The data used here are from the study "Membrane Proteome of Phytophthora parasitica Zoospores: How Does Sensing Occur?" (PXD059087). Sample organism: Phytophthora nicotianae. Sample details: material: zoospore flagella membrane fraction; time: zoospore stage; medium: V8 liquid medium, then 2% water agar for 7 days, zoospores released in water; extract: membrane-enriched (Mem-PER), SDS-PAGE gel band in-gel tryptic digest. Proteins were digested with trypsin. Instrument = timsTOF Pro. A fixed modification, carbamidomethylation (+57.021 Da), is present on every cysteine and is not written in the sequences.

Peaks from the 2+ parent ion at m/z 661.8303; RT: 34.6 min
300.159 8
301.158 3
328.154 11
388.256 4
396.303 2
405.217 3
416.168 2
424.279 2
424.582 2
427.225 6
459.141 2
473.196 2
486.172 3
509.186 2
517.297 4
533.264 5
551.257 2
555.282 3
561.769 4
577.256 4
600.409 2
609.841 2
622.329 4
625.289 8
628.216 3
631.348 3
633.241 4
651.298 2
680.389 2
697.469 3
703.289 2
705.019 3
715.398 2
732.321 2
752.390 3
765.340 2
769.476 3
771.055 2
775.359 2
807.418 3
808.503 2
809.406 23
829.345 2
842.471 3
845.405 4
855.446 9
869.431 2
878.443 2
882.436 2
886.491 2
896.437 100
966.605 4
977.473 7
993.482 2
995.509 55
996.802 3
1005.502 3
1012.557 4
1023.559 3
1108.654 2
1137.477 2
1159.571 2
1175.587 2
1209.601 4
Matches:
1. [Acetyl]-ADVVSEYEAAVK	99%
Error: +4.4 ppm; Matched intensity: 60%; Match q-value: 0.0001; Observed mass: 1321.646 Da
Peak identities: 300.159 (a3); 328.154 (b3); 388.256 (y4); 427.225 (b4); 509.186 (int(SEYE)); 517.297 (y5); 625.289 (b6-H2O); 809.406 (y7); 896.437 (y8); 995.509 (y9); 1209.601 (y11)